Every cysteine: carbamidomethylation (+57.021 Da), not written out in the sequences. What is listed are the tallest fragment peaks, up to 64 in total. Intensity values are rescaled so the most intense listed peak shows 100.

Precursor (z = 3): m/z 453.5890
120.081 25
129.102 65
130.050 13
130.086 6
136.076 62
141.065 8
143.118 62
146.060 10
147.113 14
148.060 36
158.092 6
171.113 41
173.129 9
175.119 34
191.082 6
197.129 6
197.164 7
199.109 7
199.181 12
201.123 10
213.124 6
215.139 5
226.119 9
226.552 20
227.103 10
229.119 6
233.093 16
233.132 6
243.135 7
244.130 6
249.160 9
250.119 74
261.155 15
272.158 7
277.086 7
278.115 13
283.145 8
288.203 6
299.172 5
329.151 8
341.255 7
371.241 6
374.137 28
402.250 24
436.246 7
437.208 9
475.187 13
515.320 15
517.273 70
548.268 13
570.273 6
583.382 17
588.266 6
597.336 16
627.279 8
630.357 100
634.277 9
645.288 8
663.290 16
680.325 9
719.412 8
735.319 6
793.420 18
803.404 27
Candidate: no reliable match
Precursor neutral mass: 1357.745 Da

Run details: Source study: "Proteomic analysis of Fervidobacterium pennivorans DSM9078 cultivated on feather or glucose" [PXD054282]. The sample analysed here came from Fervidobacterium pennivorans DSM 9078. Sample conditions: strain: DSM 9078; genome: CP003260. Enzymatic digestion was performed using trypsin. The spectra were recorded on Orbitrap Exploris 480.